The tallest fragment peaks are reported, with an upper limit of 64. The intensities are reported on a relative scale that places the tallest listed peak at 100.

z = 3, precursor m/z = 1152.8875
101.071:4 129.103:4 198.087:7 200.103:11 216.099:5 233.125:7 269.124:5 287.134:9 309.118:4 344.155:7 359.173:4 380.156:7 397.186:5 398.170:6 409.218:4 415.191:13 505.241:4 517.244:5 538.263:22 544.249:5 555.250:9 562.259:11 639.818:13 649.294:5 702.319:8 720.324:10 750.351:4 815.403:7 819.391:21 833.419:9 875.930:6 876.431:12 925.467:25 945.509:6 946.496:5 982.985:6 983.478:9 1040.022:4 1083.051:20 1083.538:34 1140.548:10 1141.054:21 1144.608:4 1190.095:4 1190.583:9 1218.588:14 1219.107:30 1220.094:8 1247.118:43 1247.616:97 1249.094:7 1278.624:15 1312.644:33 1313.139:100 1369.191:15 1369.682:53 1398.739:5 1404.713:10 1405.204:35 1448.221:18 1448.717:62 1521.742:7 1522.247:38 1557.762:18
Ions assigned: immonium Q 101.071, b3-H2O 198.087, b3 216.099, internal SAQ-H2O 269.124, internal SAQ 287.134, b4 344.155, internal IMGG 359.173, b5-H2O 397.186, b5-NH3 398.170, y3 409.218, b5 415.191, y4 538.263, b6-H2O 544.249, b6 562.259, y11++ 639.818, b7 649.294, b8-H2O 702.319, b8 720.324, y6 750.351, b9-H2O 815.403, y14++ 819.391, b9 833.419, y15++ 875.930, y15++ isotope 876.431, y16++ 925.467, y17++ 982.985, y19++ 1083.051, y20++ 1140.548, y20++ isotope 1141.054, y21++ 1190.095, y10-NH3 1190.583, y22++ 1218.588, y23++ 1247.118, y23++ isotope 1247.616, y11 1278.624, y24++ 1312.644, y24++ isotope 1313.139, y25++ 1369.191, y26++ 1404.713, y27++ 1448.221, y28++ 1521.742
Suggested sequence: GSAQAFSAIMGGVDSIDVLPFDAAVRMPDEFSR (prob. 99%)
Mods: none
Molecular formula: C151H234N40O49S2
Monoisotopic mass: 3455.6490 Da
Intensity explained: 64%
Bonds covered: 20 of 32
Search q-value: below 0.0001
From protein: Methylmalonyl-CoA mutase (Amuc_1984, B2UNS9)
Measured neutral mass: 3455.641 Da

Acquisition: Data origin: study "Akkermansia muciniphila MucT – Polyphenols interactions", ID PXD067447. The sample derives from Akkermansia muciniphila ATCC BAA-835. Recorded for this sample: strain: MucT (ATCC BAA-835); material: cells; medium: basal medium; treatment: vehicle control; time: 21 h. The enzyme used for digestion was trypsin. The peptide ions were fragmented by HCD; the mass spectrometer was Orbitrap Exploris 480.